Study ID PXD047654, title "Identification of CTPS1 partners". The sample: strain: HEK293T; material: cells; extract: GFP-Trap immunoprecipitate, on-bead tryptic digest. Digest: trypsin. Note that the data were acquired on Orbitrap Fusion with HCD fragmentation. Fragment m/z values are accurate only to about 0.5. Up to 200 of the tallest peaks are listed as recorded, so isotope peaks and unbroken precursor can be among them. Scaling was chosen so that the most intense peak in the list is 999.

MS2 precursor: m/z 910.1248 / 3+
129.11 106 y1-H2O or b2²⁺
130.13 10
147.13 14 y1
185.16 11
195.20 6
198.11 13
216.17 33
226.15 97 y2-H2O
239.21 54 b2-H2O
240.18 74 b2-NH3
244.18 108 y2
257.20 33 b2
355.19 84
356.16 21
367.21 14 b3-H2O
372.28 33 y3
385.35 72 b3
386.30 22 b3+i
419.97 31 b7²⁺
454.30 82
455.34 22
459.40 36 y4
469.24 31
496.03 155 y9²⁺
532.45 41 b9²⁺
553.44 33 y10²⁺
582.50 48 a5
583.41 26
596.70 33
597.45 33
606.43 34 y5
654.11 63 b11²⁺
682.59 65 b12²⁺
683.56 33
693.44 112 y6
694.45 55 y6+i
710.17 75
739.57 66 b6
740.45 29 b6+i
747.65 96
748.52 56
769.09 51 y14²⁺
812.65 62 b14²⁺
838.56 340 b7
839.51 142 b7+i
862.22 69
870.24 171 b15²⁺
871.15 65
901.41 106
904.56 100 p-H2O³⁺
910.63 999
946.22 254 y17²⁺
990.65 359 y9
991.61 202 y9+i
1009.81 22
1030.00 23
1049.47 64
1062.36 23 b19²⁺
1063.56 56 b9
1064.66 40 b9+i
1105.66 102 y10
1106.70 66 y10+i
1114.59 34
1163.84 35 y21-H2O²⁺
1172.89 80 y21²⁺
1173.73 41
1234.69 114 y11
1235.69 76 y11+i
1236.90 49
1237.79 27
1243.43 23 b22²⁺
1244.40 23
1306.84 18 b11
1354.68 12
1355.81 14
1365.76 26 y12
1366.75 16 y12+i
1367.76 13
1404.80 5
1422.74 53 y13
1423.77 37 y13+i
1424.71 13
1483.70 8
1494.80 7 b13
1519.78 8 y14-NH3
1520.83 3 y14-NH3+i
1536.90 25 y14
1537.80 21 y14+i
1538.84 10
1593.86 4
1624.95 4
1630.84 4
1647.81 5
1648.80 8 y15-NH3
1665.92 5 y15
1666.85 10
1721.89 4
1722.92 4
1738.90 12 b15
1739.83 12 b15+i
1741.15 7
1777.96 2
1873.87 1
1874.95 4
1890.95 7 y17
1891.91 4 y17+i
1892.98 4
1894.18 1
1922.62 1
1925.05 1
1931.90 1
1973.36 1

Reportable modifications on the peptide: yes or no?
No.

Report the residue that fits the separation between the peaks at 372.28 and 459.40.
The spacing of 87.12 matches serine (S), whose residue mass is 87.03.

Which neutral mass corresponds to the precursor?
2727.353 Da, from (m/z − 1.00728) × 3.

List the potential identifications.
KQKPQEVPQENGMEDPSISFSKPK
Chance of being right: 99%
Other contenders: none found